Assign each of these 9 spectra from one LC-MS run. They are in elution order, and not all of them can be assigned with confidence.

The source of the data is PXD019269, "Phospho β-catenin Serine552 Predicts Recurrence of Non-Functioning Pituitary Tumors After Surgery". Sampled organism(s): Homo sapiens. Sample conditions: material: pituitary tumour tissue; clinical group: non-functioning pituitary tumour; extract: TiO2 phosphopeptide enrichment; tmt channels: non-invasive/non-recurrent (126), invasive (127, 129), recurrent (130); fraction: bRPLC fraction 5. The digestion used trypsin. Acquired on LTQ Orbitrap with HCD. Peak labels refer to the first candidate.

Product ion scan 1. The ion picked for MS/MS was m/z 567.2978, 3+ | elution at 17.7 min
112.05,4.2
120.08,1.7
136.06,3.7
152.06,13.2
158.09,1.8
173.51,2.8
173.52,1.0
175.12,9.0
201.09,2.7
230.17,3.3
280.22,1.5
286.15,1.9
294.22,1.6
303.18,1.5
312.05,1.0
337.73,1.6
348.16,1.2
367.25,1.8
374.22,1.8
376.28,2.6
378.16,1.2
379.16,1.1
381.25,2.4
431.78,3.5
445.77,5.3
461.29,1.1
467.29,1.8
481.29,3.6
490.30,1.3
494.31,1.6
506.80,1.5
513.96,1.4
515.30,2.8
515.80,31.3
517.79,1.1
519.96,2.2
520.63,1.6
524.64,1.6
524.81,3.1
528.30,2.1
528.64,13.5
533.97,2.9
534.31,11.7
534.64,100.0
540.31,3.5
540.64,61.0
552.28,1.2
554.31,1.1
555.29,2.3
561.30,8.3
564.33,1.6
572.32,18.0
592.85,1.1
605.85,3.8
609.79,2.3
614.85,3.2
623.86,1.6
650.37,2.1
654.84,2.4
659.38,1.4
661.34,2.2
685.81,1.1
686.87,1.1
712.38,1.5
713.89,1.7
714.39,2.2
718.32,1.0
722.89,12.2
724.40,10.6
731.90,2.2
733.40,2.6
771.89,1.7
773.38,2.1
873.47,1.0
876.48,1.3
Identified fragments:
y1-NH3+ 158.09
y1+ 175.12
int. EA 201.09
tag ion 230.17
y2-NH3+ 286.15
b1++ 294.22
y2+ 303.18
b2++ 337.73
y3+ 374.22
b3++ 381.25
b4++ 445.77
b5++ 481.29
b6-H3PO4++ 515.80
p-H3PO4+++ 534.64
y5-H2O+ 554.31
y5-NH3+ 555.29
p-H2O+++ 561.30
b7-H3PO4++ 564.33
y5+ 572.32
b8-H3PO4++ 614.85
b9-H3PO4++ 650.37
b8-H2O++ 654.84
y7-H3PO4+ 712.38
Call: (tmt)-K(tmt)SSEAS(ph)PTAQR (almost certain)
Mods: a TMT 6/10/11-plex tag on the N-terminus, a TMT 6/10/11-plex tag on K1 and phosphorylation on S6
Explained intensity: 50%
Bond coverage: 9 of 10
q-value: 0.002

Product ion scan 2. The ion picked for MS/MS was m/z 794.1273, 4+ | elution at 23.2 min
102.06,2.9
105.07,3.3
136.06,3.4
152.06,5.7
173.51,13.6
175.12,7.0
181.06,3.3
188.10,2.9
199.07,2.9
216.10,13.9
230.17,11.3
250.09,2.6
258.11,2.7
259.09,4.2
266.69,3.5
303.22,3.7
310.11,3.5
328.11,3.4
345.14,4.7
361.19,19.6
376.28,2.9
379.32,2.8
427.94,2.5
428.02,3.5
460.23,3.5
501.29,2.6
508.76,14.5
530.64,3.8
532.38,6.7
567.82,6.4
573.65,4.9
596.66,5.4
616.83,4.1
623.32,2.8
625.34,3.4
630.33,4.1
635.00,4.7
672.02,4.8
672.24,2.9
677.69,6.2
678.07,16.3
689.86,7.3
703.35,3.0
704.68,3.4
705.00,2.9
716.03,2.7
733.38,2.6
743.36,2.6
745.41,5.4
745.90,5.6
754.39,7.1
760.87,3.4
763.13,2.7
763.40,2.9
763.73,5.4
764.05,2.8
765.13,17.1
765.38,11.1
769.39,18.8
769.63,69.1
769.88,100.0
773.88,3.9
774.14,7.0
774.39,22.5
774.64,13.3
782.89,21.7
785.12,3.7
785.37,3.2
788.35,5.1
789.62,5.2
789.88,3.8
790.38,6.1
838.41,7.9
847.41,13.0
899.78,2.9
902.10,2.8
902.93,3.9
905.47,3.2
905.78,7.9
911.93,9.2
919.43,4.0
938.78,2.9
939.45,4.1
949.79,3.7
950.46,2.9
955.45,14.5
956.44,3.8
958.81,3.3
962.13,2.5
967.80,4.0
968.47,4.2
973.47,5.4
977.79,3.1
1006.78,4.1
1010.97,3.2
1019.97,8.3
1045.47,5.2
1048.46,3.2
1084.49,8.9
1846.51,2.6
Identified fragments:
immonium E 102.06
y1+ 175.12
tag ion 230.17
y3+ 361.19
b3+ 501.29
y11+++ 530.64
y12+++ 573.65
y10++ 616.83
b4+ 630.33
p-H3PO4++++ 769.63
p-H3PO4++++ 13C 769.88
y8+ 788.35
p-H2O++++ 789.62
p-NH3++++ 789.88
b8+ 1045.47
Call: (tmt)-AAEEQGDDQDS(ph)EK(tmt)SK(tmt)PAGSDGER (more likely than not); alternatively (tmt)-AAEEQGDDQDSEK(tmt)S(ph)K(tmt)PAGSDGER (less likely)
Localization is not certain.

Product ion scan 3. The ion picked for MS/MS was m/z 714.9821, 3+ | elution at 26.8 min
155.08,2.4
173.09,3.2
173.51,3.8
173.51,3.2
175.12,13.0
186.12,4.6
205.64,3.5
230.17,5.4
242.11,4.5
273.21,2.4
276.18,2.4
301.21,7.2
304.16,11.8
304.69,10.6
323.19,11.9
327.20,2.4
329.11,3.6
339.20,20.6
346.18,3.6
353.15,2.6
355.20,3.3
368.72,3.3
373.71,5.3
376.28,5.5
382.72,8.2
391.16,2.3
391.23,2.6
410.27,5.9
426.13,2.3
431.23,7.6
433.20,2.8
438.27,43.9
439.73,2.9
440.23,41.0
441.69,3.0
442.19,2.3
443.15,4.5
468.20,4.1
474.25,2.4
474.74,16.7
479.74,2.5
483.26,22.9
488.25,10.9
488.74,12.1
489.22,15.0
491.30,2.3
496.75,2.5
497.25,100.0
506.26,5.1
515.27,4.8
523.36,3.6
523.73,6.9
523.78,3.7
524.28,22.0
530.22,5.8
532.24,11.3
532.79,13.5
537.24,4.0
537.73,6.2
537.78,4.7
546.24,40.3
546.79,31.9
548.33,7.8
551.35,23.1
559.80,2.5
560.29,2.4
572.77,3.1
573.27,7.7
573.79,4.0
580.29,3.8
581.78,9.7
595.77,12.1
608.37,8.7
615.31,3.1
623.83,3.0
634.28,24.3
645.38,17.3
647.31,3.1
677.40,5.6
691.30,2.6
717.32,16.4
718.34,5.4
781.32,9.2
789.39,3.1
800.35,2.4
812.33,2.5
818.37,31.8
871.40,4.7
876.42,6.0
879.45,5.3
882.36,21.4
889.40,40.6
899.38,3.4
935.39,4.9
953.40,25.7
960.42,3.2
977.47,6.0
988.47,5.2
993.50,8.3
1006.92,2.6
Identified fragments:
int. AT-H2O 155.08
int. AT 173.09
y1+ 175.12
tag ion 230.17
a1+ 273.21
b3++ 276.18
b1+ 301.21
y2+ 304.16
b4++ 304.69
b5-H3PO4++ 339.20
b6-H3PO4++ 382.72
y6++ 391.16
a2+ 410.27
y3+ 433.20
b2+ 438.27
b7-H3PO4++ 440.23
y7++ 441.69
y8-H2O++ 468.20
b7++ 489.22
b8-H3PO4++ 497.25
a3+ 523.36
y4-NH3+ 530.22
b8-H2O++ 537.24
b8-NH3++ 537.73
b8++ 546.24
b9-H3PO4++ 546.79
b3+ 551.35
b9++ 595.77
b4+ 608.37
y5+ 634.28
b5-H3PO4+ 677.40
y6-CH4SO+ 717.32
y6+ 781.32
y7-CH4SO+ 818.37
b7-H3PO4+ 879.45
y7+ 882.36
y8-CH4SO+ 889.40
y8-H2O+ 935.39
y8+ 953.40
y9-CH4SO+ 988.47
b8-H3PO4+ 993.50
Call: (tmt)-AHLGS(ph)SDNVATM(ox)SNEER (highly likely); alternatively (tmt)-AHLGSS(ph)DNVATM(ox)SNEER (less likely)
Localization is not certain.
Mods: a TMT 6/10/11-plex tag on the N-terminus, phosphorylation on S5 and oxidation on M12
Explained intensity: 65%
Bond coverage: 13 of 16

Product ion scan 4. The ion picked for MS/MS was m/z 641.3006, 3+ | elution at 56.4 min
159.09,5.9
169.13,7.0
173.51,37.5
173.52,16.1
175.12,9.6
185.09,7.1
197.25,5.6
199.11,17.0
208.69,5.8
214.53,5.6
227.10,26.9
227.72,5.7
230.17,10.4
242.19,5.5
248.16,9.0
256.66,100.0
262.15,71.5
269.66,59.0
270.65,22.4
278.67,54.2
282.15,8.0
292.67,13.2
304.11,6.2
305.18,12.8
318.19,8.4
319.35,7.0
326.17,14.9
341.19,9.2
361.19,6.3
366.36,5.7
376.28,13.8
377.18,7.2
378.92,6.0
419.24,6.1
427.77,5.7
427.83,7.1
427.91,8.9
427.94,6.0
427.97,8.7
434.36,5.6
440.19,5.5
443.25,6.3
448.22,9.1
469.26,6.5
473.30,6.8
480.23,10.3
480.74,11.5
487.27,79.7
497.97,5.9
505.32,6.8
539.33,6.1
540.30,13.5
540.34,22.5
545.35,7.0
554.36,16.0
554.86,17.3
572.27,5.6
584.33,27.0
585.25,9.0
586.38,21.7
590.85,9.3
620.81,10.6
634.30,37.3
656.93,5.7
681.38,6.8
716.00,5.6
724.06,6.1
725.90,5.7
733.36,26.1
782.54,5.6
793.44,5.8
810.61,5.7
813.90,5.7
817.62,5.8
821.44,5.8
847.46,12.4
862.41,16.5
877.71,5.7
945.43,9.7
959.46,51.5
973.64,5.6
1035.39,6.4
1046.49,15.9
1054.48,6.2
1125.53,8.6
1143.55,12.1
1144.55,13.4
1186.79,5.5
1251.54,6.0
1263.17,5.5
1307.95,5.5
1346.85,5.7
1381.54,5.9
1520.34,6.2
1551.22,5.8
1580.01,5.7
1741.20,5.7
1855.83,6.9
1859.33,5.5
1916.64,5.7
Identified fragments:
immonium W 159.09
y1+ 175.12
tag ion 230.17
y2+ 262.15
int. PPS 282.15
int. PEV 326.17
y3+ 377.18
y4+ 448.22
y8++ 480.23
y8++ 13C 480.74
b3-H3PO4+ 487.27
y10++ 572.27
b4-H3PO4+ 584.33
b3+ 585.25
y11++ 620.81
y5+ 634.30
b5-H3PO4+ 681.38
y6+ 733.36
y7+ 862.41
b7-H2O+ 945.43
y8+ 959.46
y9+ 1046.49
y10-H2O+ 1125.53
y10+ 1143.55
y10+ 13C 1144.55
Call: (tmt)-STS(ph)PPPSPEVWADSR (more likely than not); alternatively (tmt)-ST(ph)SPPPSPEVWADSR (less likely); alternatively (tmt)-S(ph)TSPPPSPEVWADSR (less likely)
Localization is not certain.

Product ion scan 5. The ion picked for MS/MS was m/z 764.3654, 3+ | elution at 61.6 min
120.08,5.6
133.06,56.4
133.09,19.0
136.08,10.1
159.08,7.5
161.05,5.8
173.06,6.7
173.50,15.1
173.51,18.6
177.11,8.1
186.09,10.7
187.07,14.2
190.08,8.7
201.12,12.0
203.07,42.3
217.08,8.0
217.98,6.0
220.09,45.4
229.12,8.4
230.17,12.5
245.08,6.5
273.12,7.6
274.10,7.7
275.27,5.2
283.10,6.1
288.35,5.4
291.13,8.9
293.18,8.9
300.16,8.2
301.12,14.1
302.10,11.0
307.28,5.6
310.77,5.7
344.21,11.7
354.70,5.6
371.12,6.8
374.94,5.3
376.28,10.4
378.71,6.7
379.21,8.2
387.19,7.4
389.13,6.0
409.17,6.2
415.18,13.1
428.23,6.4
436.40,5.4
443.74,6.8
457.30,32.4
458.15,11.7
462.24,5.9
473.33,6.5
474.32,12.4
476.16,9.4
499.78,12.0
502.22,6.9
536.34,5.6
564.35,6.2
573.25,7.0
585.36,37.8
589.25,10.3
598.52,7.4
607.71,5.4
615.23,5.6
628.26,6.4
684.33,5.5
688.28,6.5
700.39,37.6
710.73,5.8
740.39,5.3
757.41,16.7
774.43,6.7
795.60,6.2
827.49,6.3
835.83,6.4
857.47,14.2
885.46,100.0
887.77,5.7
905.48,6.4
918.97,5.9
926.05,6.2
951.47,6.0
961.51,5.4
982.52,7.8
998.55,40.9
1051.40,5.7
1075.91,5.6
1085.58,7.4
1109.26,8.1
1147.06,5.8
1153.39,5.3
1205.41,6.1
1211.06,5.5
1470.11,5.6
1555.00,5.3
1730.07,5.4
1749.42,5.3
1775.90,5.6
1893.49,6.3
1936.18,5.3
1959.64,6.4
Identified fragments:
y1+ 133.06
int. TG 159.08
int. DG 173.06
int. GQ 186.09
int. GE 187.07
int. IS 201.12
y2-NH3+ 203.07
int. DT 217.08
y2+ 220.09
int. DL 229.12
tag ion 230.17
int. ED 245.08
y3-H2O+ 273.12
y3-NH3+ 274.10
y3+ 291.13
int. LGE 300.16
int. QDG 301.12
int. GED 302.10
b1+ 344.21
y4-NH3+ 387.19
int. DTGD 389.13
int. DLGE 415.18
b2+ 457.30
y5-NH3+ 502.22
b3+ 585.36
y7-NH3+ 688.28
b4+ 700.39
b5+ 757.41
a6+ 857.47
b6+ 885.46
b7+ 998.55
b8+ 1085.58
Call: (tmt)-NLQDGQISDTGDLGEDIASN (almost certain)
Mods: a TMT 6/10/11-plex tag on the N-terminus
Explained intensity: 56%
Bond coverage: 11 of 19
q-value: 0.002

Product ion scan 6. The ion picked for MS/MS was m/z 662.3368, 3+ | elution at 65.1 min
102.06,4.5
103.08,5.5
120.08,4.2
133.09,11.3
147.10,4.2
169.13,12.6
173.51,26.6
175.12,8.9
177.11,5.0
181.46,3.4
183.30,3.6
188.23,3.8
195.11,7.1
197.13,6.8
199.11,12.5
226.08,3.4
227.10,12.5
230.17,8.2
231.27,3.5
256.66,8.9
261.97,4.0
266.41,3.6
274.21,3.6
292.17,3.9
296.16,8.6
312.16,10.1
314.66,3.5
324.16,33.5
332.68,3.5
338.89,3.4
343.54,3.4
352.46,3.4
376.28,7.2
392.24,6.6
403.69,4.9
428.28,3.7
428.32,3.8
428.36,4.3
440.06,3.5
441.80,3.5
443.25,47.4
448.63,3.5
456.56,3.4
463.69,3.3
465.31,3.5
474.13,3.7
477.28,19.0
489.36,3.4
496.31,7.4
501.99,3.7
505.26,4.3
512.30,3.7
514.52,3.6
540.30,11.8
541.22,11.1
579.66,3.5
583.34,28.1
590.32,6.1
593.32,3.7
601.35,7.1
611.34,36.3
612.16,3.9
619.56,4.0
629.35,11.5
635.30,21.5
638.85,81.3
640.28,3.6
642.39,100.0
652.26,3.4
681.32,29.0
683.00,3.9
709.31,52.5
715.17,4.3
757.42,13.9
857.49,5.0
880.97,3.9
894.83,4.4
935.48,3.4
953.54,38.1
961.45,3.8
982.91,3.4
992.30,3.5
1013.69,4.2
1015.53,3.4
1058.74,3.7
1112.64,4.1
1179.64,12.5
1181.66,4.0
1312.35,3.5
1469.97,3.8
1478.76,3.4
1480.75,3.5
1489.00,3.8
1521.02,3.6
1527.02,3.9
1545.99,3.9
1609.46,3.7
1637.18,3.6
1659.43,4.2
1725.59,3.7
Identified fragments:
immonium E 102.06
int. PV-CO 169.13
y1+ 175.12
int. PP 195.11
int. PV 197.13
int. PE-CO 199.11
int. PE 227.10
tag ion 230.17
int. PVD 312.16
int. PPE 324.16
b3-H3PO4+ 443.25
y9++ 477.28
b4-H3PO4+ 540.30
b3+ 541.22
y11++ 590.32
b5-H3PO4+ 611.34
int. PPEPVD 635.30
y12++ 638.85
y6+ 642.39
a5+ 681.32
b5+ 709.31
y7+ 757.42
y9+ 953.54
y11+ 1179.64
Call: (tmt)-SGS(ph)PAPPEPVDPSLGLR (highly likely)
Mods: a TMT 6/10/11-plex tag on the N-terminus and phosphorylation on S3
Explained intensity: 62%
Bond coverage: 7 of 16

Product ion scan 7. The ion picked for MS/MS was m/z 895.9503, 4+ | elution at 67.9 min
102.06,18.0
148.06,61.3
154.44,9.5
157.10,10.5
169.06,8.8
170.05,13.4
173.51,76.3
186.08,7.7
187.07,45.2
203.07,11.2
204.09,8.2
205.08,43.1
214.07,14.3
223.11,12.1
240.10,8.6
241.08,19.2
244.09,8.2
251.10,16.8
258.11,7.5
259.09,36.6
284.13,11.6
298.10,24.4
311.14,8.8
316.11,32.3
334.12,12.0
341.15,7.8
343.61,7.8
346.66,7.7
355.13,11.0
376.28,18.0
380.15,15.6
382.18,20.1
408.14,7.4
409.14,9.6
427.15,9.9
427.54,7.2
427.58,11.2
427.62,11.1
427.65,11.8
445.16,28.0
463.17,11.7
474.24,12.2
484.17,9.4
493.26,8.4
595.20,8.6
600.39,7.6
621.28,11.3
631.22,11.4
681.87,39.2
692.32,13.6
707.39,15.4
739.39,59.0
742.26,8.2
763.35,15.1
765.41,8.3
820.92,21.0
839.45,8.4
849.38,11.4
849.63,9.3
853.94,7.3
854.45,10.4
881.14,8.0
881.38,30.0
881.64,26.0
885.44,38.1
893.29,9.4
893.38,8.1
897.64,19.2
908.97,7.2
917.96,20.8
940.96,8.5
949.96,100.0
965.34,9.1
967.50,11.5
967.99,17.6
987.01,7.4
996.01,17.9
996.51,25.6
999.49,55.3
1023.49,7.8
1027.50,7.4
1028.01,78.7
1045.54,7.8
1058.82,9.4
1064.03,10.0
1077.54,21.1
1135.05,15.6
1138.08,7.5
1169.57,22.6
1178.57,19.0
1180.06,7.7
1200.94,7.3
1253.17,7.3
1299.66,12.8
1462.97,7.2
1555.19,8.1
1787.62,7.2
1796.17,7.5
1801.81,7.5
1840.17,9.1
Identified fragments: no ion series assigned
Call: unassigned

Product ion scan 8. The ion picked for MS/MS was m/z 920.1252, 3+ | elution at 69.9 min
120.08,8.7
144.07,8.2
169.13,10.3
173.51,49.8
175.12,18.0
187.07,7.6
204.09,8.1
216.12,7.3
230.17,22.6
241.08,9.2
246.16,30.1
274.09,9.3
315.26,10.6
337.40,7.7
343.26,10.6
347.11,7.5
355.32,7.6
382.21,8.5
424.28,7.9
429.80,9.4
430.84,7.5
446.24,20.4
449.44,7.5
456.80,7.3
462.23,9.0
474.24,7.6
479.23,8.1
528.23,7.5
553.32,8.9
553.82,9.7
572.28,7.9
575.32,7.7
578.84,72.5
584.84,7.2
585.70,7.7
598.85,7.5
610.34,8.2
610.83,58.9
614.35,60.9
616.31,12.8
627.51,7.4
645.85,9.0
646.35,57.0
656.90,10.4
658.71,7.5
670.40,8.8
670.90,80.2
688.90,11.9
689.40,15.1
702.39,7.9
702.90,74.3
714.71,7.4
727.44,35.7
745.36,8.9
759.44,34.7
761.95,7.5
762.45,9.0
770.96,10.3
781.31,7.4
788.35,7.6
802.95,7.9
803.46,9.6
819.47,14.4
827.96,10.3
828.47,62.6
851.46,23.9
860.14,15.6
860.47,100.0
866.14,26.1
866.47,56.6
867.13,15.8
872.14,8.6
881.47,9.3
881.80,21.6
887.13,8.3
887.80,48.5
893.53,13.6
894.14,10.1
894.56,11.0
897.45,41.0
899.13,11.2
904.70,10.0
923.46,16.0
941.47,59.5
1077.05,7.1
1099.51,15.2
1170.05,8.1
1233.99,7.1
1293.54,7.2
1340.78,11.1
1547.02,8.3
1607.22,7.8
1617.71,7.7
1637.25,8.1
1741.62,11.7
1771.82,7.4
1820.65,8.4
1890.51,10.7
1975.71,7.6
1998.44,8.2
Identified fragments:
y1+ 175.12
tag ion 230.17
y2+ 246.16
a1+ 315.26
b1+ 343.26
b3++ 424.28
y4+ 446.24
b5++ 553.32
b5++ 13C 553.82
b6++ 610.83
y6-H3PO4+ 616.31
b7++ 646.35
b8++ 702.90
y7-H3PO4+ 745.36
b9++ 759.44
b10++ 802.95
b10++ 13C 803.46
b11-H2O++ 851.46
b11++ 860.47
y9-H3PO4+ 941.47
b8-CH4SO+ 1340.78
Call: (tmt)-IK(tmt)M(ox)EEDALLSDPVETS(ph)AEAR (more likely than not); alternatively (tmt)-IK(tmt)M(ox)EEDALLSDPVET(ph)SAEAR (less likely)
Localization is not certain.

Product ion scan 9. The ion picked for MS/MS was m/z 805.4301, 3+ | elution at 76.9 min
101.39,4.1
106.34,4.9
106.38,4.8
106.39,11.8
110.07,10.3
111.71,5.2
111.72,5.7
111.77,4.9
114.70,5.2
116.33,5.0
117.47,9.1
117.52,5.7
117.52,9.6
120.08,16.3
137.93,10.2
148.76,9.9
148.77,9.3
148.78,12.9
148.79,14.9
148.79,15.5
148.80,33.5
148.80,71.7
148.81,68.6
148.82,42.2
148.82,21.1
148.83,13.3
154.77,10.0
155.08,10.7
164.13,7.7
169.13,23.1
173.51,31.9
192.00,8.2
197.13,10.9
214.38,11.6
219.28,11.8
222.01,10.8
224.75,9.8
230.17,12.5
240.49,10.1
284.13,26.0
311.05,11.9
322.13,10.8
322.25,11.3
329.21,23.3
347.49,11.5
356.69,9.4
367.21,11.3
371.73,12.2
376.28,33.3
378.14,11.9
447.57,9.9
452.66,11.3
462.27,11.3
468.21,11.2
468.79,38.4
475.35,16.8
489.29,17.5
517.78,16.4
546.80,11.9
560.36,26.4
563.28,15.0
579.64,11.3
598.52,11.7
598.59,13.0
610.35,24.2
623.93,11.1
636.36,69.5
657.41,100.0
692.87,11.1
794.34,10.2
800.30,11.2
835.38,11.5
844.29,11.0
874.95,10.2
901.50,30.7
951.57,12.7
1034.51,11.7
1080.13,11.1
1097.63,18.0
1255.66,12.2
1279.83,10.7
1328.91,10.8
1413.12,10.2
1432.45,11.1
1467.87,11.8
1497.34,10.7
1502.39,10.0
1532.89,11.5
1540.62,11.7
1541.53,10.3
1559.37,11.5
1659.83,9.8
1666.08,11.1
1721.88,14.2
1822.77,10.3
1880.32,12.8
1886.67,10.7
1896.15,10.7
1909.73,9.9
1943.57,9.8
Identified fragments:
immonium F 120.08
tag ion 230.17
int. PGE 284.13
y4++ 329.21
y1+ 376.28
int. PVT(ph) 378.14
int. PPAPV 462.27
y7-H3PO4++ 468.79
b3+ 489.29
y7++ 517.78
y3+ 560.36
y10-H3PO4++ 610.35
b4+ 636.36
y4+ 657.41
b7+ 901.50
b9+ 1097.63
Call: (tmt)-ASTFPPAPVPGEPVT(ph)PPSK(tmt) (highly likely)
Mods: a TMT 6/10/11-plex tag on the N-terminus, phosphorylation on T15 and a TMT 6/10/11-plex tag on K19
Explained intensity: 30%
Bond coverage: 8 of 18
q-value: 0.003